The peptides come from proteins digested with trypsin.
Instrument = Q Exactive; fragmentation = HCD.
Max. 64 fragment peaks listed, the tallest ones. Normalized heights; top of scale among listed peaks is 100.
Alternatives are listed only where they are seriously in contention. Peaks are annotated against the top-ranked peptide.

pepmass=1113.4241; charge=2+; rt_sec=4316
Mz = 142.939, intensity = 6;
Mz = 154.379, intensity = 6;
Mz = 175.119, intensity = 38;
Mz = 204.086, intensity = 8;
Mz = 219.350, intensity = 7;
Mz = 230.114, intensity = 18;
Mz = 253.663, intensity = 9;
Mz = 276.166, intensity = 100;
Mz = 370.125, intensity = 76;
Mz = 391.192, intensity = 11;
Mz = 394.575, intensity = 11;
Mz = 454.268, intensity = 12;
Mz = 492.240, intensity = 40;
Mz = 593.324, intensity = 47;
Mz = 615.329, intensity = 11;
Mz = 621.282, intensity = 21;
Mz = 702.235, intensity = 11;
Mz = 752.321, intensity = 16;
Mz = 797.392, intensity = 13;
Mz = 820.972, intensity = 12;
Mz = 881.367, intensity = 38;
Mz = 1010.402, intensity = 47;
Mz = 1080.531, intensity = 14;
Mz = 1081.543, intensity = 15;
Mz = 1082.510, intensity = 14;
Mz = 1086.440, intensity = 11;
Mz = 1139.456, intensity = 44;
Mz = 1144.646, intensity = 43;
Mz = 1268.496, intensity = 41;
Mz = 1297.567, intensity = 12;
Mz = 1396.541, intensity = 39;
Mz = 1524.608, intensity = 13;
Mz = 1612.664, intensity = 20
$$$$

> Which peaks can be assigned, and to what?
y2 = 276.17 | b3 = 370.13 | y8 = 1010.40 | y9 = 1139.46 | y10 = 1268.50 | y4 = 492.24 | y11 = 1396.54 | y7 = 881.37 | y1 = 175.12 | y5 = 621.28 | y6 = 752.32 | y12 = 1524.61 | y3 = 391.19 | b6 = 702.24

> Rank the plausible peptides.
[-17.0265]-QEEMNSQQEEEEMETDTR
Estimated confidence: confident, 99%

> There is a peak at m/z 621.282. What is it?
The peak at m/z 621.282 is y5: the last 5 residues (ETDTR), charge 1+.

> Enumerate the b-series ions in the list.
b3 and b6.